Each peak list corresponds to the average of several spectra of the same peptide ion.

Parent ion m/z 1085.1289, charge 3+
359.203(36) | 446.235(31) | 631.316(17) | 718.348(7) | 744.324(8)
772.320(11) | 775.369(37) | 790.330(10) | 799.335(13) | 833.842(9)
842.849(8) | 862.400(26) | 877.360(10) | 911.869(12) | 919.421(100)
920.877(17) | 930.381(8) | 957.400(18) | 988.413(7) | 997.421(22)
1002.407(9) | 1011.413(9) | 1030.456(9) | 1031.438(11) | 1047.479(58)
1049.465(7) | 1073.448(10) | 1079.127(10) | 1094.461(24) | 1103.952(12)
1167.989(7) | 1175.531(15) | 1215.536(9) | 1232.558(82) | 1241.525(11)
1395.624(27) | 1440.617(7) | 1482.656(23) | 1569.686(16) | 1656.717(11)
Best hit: STGQSSSHGQHGSGSSQSSSYGQQGSGSGQSPSR, probability 99%
PTMs: none; Molecular formula: C124H193N47O57; Theoretical neutral mass: 3252.3648 Da; Cleavages seen: 18 of 33; From protein: Hornerin (HRNR, Q86YZ3)
Peaks accounted for:
m/z 359.203: y3
m/z 446.235: y4
m/z 631.316: y6
m/z 718.348: y7
m/z 744.324: a8
m/z 772.320: b8
m/z 775.369: y8
m/z 790.330: b17-H2O 2+
m/z 799.335: b17 2+
m/z 833.842: b18-H2O 2+
m/z 842.849: b18 2+
m/z 862.400: y9
m/z 877.360: b19-H2O 2+
m/z 919.421: y10
m/z 920.877: b20-H2O 2+
m/z 957.400: b10
m/z 1002.407: b21-H2O 2+
m/z 1011.413: b21 2+
m/z 1030.456: y11-NH3
m/z 1047.479: y11
m/z 1079.127: parent-H2O 3+
m/z 1094.461: b11
m/z 1103.952: b23 2+
m/z 1167.989: b24 2+
m/z 1175.531: y12
m/z 1215.536: y13-NH3
m/z 1232.558: y13
m/z 1241.525: y26 2+
m/z 1395.624: y14
m/z 1440.617: y30 2+
m/z 1482.656: y15
m/z 1569.686: y16
m/z 1656.717: y17

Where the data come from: Sample from Homo sapiens. The spectra were recorded with HCD fragmentation.